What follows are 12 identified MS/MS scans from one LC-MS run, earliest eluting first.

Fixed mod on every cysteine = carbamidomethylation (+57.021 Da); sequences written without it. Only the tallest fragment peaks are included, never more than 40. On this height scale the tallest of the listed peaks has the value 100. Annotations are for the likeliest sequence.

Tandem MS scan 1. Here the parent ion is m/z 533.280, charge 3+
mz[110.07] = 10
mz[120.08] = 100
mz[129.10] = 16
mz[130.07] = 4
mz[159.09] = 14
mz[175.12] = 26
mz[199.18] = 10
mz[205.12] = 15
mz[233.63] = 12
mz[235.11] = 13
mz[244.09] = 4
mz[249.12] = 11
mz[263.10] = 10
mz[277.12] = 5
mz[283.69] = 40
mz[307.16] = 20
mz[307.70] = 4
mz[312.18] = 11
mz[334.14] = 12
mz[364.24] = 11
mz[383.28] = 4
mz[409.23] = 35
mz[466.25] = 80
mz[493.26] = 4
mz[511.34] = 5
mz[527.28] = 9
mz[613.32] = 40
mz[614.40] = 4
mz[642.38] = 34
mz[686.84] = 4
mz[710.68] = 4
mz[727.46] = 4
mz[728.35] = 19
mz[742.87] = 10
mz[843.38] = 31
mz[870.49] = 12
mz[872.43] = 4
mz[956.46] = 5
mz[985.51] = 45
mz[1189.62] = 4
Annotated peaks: 120.08 (immonium F); 466.25 (y4); 613.32 (y5); 409.23 (y3); 843.38 (y7); 175.12 (y1); 307.16 (y5^2+); 728.35 (y6); 205.12 (y3^2+); 235.11 (DF-28 internal); 233.63 (y4^2+); 312.18 (y2); 263.10 (DF internal); 110.07 (immonium H); 527.28 (parent-18^3+); 956.46 (y8)
Suggested sequence: (+42.01)-LVKQMLDDFGPHR (99%)

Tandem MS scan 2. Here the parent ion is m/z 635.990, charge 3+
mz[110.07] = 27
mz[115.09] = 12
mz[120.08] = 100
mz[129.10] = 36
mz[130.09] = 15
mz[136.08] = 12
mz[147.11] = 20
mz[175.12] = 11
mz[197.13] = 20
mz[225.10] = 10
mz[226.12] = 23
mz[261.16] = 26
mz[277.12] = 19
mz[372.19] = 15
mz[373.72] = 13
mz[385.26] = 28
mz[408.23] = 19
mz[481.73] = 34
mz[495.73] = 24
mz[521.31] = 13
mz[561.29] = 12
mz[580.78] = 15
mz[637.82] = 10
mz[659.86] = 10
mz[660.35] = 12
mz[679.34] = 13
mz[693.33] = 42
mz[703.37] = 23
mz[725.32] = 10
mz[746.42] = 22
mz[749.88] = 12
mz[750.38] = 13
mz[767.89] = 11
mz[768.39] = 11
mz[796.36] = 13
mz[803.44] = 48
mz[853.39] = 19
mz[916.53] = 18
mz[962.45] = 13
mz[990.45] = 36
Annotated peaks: 120.08 (immonium F); 803.44 (y7); 693.33 (b13^2+); 129.10 (y1-18); 990.45 (b9); 110.07 (immonium H); 261.16 (y2); 495.73 (b9^2+); 703.37 (y13^2+); 226.12 (PQ internal); 746.42 (y6); 197.13 (a2); 147.11 (y1); 277.12 (FE internal); 853.39 (b8); 408.23 (y3); 916.53 (y8); 372.19 (b3); 580.78 (b11^2+); 130.09 (y1-17); 521.31 (y4); 373.72 (y6^2+); 750.38 (b14^2+ iso1); 962.45 (a9); 796.36 (b7); 749.88 (b14^2+); 561.29 (y15^3+); 768.39 (y14^2+ iso1); 767.89 (y14^2+); 725.32 (b6); 659.86 (y12^2+); 225.10 (SH internal)
Suggested sequence: (-17.03)-QLFESHAGHLGPQLFNK (90%)

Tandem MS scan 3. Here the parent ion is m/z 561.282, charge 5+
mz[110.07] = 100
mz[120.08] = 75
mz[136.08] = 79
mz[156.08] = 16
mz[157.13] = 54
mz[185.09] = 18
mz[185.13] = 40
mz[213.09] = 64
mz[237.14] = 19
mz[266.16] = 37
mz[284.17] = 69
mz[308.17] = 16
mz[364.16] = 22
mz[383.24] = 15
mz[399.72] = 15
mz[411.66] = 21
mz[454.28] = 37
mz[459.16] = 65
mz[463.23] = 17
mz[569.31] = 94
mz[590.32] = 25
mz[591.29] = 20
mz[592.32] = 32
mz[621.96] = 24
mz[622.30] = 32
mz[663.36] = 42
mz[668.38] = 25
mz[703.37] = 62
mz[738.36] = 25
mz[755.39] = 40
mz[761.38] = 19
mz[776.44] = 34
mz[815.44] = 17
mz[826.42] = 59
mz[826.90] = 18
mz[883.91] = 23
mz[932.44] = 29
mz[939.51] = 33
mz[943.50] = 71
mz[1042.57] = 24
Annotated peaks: 110.07 (immonium H); 569.31 (y5); 136.08 (immonium Y); 120.08 (immonium F); 943.50 (y9); 284.17 (y2); 459.16 (PDMD internal); 213.09 (PD internal); 703.37 (y13^2+); 157.13 (a2); 663.36 (b7); 185.13 (b2); 454.28 (y4); 266.16 (y2-18); 776.44 (b8); 939.51 (b9); 622.30 (y17^3+ iso1); 932.44 (y17^2+); 668.38 (y6); 590.32 (y11^2+); 1042.57 (y10); 621.96 (y17^3+); 883.91 (y16^2+); 364.16 (PEH internal); 591.29 (PEHVGA internal); 237.14 (HV internal); 185.09 (PD-28 internal); 815.44 (y7); 463.23 (PEHV internal); 308.17 (LGH internal); 383.24 (y3)
Suggested sequence: IANLGHGLYPDMDPEHVGAFVDAVHK (99%)

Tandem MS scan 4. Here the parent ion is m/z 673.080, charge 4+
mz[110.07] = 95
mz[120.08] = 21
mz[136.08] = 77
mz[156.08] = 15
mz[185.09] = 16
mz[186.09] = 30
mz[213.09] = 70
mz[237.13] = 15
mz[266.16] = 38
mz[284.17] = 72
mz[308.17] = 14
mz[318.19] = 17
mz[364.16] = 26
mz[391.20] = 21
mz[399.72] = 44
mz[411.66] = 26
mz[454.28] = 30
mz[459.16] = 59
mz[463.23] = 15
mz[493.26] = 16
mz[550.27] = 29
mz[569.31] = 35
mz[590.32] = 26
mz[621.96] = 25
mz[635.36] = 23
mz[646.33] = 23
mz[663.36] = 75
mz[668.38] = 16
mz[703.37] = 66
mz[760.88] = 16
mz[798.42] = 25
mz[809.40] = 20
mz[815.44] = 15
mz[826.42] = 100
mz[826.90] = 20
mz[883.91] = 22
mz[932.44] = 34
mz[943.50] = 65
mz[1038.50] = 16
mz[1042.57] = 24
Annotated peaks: 826.42 (b8); 110.07 (immonium H); 136.08 (immonium Y); 663.36 (b7); 284.17 (y2); 213.09 (PD internal); 703.37 (y13^2+); 943.50 (y9); 459.16 (PDMD internal); 266.16 (y2-18); 569.31 (y5); 932.44 (y17^2+); 186.09 (b2); 454.28 (y4); 550.27 (b6); 590.32 (y11^2+); 364.16 (PEH internal); 621.96 (y17^3+); 798.42 (a8); 1042.57 (y10); 646.33 (b7-17); 635.36 (a7); 883.91 (y16^2+); 120.08 (immonium F); 809.40 (b8-17); 760.88 (y14^2+); 185.09 (PD-28 internal); 493.26 (b5); 1038.50 (b10); 237.13 (HV internal); 815.44 (y7); 463.23 (PEHV internal); 308.17 (LGH internal)
Suggested sequence: ANLGHGLYPDMDPEHVGAFVDAVHK (99%)

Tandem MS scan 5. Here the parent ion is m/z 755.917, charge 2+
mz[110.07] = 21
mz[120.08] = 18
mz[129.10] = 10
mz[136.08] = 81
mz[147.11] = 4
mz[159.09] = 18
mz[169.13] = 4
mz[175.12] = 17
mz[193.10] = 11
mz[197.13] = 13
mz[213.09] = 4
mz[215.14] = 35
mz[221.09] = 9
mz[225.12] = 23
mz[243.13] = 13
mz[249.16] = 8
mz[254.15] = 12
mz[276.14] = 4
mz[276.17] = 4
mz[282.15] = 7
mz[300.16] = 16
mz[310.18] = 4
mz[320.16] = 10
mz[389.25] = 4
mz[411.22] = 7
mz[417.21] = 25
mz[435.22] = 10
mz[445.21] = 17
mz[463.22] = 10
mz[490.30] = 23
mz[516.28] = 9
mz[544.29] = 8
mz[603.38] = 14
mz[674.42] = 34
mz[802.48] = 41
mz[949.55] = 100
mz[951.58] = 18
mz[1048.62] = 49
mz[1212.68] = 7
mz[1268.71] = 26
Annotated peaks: 949.55 (y8); 136.08 (immonium Y); 1048.62 (y9); 802.48 (y7); 215.14 (a2); 674.42 (y6); 1268.71 (y11); 225.12 (b2-18); 490.30 (y4); 120.08 (immonium F); 175.12 (y1); 445.21 (b4-18); 300.16 (b3); 603.38 (y5); 243.13 (b2); 193.10 (GY-28 internal); 435.22 (a4); 320.16 (GYV internal); 463.22 (b4); 221.09 (GY internal); 282.15 (b3-18); 389.25 (y3); 276.14 (FQ internal); 276.17 (y2)
Suggested sequence: ELGYVFQAITLTR (99%)

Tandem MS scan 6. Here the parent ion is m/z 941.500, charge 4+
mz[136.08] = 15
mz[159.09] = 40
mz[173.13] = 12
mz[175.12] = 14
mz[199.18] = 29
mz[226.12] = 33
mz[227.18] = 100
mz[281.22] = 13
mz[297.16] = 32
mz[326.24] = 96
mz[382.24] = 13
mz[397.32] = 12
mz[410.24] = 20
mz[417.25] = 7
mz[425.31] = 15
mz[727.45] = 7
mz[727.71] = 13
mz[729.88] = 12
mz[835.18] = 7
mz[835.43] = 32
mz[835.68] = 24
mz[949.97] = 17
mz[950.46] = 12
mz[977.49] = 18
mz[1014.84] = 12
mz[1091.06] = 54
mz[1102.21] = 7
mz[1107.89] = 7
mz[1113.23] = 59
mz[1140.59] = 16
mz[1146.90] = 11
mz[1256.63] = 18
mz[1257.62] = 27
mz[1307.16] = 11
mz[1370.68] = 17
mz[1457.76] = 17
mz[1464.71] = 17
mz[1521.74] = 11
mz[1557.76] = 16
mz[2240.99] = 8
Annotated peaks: 227.18 (b2); 326.24 (b3); 1113.23 (y30^3+); 1091.06 (y19^2+); 226.12 (PQ internal); 297.16 (PQA internal); 199.18 (a2); 410.24 (PQAL internal); 1256.63 (y22^2+); 1464.71 (y26^2+); 949.97 (y16^2+); 1370.68 (y24^2+); 1140.59 (y20^2+); 425.31 (b4); 175.12 (y1); 382.24 (VPGK internal); 727.71 (y19^3+); 397.32 (a4); 417.25 (y3)
Suggested sequence: ILVVPQALGMEVTMVPGKGPSFPEPLREEQDLER selected as M+1 (90%)

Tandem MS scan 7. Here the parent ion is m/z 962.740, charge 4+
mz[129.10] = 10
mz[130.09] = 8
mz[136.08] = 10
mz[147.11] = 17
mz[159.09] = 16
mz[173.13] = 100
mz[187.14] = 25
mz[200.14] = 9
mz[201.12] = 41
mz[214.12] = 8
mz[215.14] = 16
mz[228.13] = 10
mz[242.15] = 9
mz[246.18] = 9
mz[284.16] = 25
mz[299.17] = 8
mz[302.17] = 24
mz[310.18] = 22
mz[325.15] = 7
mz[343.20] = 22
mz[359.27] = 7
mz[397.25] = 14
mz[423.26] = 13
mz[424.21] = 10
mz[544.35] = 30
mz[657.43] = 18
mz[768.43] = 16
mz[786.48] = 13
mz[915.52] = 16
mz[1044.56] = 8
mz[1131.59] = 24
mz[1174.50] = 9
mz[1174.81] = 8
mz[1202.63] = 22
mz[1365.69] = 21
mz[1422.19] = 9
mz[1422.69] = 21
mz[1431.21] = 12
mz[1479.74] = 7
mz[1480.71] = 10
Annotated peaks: 544.35 (y5); 284.16 (TVT-18 internal); 1131.59 (y10); 302.17 (TVT internal); 1202.63 (y11); 343.20 (TLQ internal); 1365.69 (y12); 657.43 (y6); 147.11 (y1); 915.52 (y8); 786.48 (y7); 129.10 (y1-18); 136.08 (immonium Y); 246.18 (y2); 130.09 (y1-17); 1044.56 (y9); 299.17 (LQG internal); 359.27 (y3)
Suggested sequence: (+43.01)-KKARECVGKTVTLQGNLDPCALYASEEEIGQLVK (90%)

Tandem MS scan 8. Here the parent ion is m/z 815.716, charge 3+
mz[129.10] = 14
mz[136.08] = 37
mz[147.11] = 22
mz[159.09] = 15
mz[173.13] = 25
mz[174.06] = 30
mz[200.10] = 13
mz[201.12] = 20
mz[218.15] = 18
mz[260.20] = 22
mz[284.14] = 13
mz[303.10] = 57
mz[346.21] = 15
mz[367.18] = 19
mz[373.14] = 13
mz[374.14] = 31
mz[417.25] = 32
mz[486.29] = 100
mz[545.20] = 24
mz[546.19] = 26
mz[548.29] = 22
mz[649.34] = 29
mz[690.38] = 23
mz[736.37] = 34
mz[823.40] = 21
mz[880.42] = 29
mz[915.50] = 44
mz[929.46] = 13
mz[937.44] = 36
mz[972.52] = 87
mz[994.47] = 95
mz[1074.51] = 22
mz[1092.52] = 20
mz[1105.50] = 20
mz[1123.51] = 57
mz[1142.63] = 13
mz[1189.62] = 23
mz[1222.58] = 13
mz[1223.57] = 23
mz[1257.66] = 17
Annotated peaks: 994.47 (y11); 1123.51 (y12); 136.08 (immonium Y); 937.44 (y10); 736.37 (y7); 417.25 (y4); 649.34 (y6); 880.42 (y9); 1223.57 (b11); 1074.51 (b10-18); 548.29 (y5); 147.11 (y1); 823.40 (y8); 1105.50 (y12-18); 201.12 (y2-17); 1092.52 (b10); 218.15 (y2); 159.09 (immonium W); 346.21 (y3); 129.10 (y1-18); 929.46 (b9); 1222.58 (y13); 200.10 (b3); 284.14 (PW internal)
Suggested sequence: AGAPWTLMTYMVEGGGSSTMAQAK (99%)

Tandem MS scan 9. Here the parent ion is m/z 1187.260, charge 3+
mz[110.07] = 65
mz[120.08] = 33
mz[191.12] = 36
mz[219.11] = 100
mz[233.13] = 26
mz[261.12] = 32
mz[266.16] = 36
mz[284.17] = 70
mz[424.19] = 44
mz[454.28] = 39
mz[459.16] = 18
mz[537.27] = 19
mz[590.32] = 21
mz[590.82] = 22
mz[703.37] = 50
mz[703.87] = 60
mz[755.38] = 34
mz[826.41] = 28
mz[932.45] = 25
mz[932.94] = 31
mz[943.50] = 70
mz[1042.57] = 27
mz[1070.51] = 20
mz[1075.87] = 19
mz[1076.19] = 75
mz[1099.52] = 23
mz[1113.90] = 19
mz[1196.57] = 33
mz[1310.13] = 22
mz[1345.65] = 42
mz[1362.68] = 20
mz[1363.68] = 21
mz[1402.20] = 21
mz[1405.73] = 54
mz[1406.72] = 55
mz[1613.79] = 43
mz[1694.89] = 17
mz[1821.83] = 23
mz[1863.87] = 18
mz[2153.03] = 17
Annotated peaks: 943.50 (y9); 284.17 (y2); 110.07 (immonium H); 703.87 (y13^2+ iso1); 1406.72 (y13 iso1); 1405.73 (y13); 703.37 (y13^2+); 454.28 (y4); 266.16 (y2-18); 120.08 (immonium F); 932.94 (y17^2+ iso1); 826.41 (y15^2+); 1042.57 (y10); 932.45 (y17^2+); 590.82 (y11^2+ iso1); 590.32 (y11^2+); 1070.51 (y19^2+); 1863.87 (y17); 459.16 (PDMD internal)
Suggested sequence: FGPHRYIANLGHGLYPDMDPEHVGAFVDAVHK (90%)

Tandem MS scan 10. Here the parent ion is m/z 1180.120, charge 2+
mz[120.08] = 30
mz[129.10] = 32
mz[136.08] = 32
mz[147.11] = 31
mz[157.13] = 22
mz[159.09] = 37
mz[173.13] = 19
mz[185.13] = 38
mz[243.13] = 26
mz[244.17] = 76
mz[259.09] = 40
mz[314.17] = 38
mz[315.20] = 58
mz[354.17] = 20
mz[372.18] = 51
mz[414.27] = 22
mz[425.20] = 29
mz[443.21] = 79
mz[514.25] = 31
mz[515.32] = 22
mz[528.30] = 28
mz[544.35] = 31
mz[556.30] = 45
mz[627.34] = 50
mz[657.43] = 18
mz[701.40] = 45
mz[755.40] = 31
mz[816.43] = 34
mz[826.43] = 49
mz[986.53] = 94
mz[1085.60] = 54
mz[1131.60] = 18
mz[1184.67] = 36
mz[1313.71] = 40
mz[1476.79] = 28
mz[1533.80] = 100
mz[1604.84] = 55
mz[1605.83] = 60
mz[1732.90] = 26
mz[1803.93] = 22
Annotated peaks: 1533.80 (y14); 986.53 (y9); 443.21 (b4); 244.17 (y2); 1605.83 (y15 iso1); 315.20 (y3); 1604.84 (y15); 1085.60 (y10); 372.18 (LEE internal); 627.34 (b6); 826.43 (b8); 556.30 (b5); 701.40 (y6); 1313.71 (y12); 259.09 (EE internal); 185.13 (b2); 314.17 (b3); 159.09 (immonium W); 1184.67 (y11); 816.43 (y7); 129.10 (y1-18); 136.08 (immonium Y); 755.40 (b7); 147.11 (y1); 425.20 (b4-18); 1476.79 (y13); 528.30 (a5); 1732.90 (y16); 243.13 (LE internal); 515.32 (y5); 157.13 (a2); 414.27 (y4); 1803.93 (y17); 354.17 (LEE-18 internal)
Suggested sequence: ALEELAQAGYEVVGLDWTVAPK (99%)

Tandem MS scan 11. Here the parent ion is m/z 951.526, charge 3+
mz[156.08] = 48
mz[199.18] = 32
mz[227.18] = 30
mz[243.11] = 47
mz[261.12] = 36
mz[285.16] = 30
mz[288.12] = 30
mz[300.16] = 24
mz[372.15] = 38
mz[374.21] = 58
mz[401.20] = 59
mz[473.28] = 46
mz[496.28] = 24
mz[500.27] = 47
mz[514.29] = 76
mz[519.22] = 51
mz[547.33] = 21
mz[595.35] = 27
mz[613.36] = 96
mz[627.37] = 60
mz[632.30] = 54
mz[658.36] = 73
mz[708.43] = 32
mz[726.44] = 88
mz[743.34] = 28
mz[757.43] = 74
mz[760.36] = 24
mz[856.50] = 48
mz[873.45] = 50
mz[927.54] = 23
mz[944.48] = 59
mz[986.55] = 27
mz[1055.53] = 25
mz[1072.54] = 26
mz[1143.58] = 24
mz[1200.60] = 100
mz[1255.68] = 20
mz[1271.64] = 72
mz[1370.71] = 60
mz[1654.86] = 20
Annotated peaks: 1200.60 (y11); 726.44 (b7); 514.29 (b5); 658.36 (PYLVGQ internal); 1271.64 (y12); 627.37 (b6); 1370.71 (y13); 401.20 (LTDA internal); 944.48 (y8); 374.21 (PYL internal); 632.30 (y5); 519.22 (y4); 873.45 (y7); 156.08 (y1); 243.11 (y2); 473.28 (LVPY internal); 372.15 (y3); 261.12 (PY internal); 708.43 (b7-18); 199.18 (a2); 285.16 (VGQ internal); 227.18 (b2); 288.12 (TDA internal); 743.34 (y6-17); 986.55 (b9); 1072.54 (y9); 300.16 (DAL internal); 760.36 (y6); 496.28 (b5-18); 1143.58 (y10); 1654.86 (y16)
Suggested sequence: ILTDALVPYLVGQVVAGAQALQLFESH (99%)

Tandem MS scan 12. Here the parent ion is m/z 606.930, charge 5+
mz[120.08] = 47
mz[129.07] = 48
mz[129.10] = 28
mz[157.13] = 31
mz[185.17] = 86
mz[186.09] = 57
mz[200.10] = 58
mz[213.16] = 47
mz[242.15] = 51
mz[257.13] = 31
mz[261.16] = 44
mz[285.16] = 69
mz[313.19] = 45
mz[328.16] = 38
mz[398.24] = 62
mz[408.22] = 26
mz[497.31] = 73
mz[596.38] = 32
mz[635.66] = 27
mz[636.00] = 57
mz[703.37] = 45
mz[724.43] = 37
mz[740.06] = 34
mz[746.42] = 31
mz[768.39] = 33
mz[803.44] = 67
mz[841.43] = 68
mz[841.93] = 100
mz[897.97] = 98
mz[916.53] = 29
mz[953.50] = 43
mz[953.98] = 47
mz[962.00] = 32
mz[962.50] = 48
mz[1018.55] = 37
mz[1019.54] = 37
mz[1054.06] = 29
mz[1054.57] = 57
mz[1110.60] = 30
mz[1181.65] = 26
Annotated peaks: 841.93 (y15^2+ iso1); 897.97 (y16^2+); 185.17 (a2); 497.31 (b5); 285.16 (VGQ internal); 841.43 (y15^2+); 803.44 (y7); 398.24 (b4); 200.10 (AGA internal); 1054.57 (y19^2+ iso1); 186.09 (GQ internal); 242.15 (LQ internal); 129.07 (AG internal); 962.50 (y17^2+ iso1); 213.16 (b2); 120.08 (immonium F); 703.37 (y13^2+); 313.19 (ALQ internal); 261.16 (y2); 953.50 (y17-17^2+); 724.43 (b8); 1018.55 (y18^2+); 596.38 (b6); 962.00 (y17^2+); 746.42 (y6); 1110.60 (y10); 1054.06 (y19^2+); 916.53 (y8); 129.10 (y1-18); 408.22 (y3); 1181.65 (y11)
Suggested sequence: LVGQVVAGAQ(+0.98)ALQLFESHAGHLGPQLFNK (85%); LVGQVVAGAQALQLFESHAGHLGPQLFNK selected as M+1 (10%)

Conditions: Species of origin: Homo sapiens. Frag. method: HCD.